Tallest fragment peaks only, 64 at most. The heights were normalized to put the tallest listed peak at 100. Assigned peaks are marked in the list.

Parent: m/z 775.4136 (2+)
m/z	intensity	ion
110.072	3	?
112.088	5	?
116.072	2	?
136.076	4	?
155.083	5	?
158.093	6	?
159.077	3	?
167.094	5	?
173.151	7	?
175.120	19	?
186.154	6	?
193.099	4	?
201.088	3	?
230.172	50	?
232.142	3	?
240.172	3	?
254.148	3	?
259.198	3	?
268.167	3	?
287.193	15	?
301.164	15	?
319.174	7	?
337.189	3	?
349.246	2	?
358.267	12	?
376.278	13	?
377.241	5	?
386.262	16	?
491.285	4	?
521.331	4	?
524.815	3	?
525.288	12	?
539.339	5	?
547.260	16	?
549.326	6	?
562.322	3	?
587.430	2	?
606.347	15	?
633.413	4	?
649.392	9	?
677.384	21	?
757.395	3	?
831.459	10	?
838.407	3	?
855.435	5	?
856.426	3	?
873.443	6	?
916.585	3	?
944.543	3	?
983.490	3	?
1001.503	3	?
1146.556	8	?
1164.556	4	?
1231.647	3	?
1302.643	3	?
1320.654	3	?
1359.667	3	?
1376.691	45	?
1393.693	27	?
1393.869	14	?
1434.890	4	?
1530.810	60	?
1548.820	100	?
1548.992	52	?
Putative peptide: unidentified
Precursor neutral mass: 1548.813 Da

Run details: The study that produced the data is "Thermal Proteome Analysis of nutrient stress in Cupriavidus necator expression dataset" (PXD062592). The biological material was derived from Cupriavidus necator H16. Sample details: strain: H16; material: cells. Proteins were proteolysed with trypsin. Acquisition was done on Q Exactive. Charge deconvolution was applied to those fragments whose charge was readable.